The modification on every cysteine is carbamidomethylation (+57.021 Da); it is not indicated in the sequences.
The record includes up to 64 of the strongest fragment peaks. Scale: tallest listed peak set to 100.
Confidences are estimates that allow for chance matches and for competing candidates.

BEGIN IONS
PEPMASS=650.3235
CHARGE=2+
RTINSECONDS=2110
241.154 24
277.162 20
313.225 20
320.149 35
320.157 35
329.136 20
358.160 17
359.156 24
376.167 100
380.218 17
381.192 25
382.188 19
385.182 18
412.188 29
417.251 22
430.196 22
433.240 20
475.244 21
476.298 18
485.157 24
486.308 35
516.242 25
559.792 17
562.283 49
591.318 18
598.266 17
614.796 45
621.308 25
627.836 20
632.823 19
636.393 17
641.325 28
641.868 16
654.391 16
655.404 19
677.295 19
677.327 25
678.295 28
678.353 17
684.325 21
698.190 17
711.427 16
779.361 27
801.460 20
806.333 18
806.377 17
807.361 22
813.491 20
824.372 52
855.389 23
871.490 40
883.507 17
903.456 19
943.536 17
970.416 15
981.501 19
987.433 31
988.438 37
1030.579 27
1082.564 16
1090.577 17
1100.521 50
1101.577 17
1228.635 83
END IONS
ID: AKLYFDSVGHY 99%
Calculated mass: 1298.6295 Da; Precursor error: +2.2 ppm; Share of listed intensity explained: 32%; Backbone bonds with an ion: 9 of 10; Precursor neutral mass: 1298.632 Da; Specificity: one end was not made by the enzyme; Order not shown by the fragments: D6-S7
Labelled peaks: y3 at 376.167, y4 at 475.244, y6 at 677.295, y7 at 824.372, y8 at 987.433, y9 at 1100.521, y10 at 1228.635, b3 at 313.225, b4 at 476.298, b9 at 981.501, b10^2 at 559.792, precursor-H2O^2 at 641.325, int. SVGH at 381.192, y8 iso1 at 988.438

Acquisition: In terms of species, the sample is from Arabidopsis thaliana. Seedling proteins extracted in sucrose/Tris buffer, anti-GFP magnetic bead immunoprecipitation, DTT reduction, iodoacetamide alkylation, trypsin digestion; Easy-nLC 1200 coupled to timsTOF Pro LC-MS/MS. Experimental condition: material: seedlings; time: 10 days; extract: anti-GFP immunoprecipitation. The enzyme used for digestion was trypsin. Setup: timsTOF Pro, CID.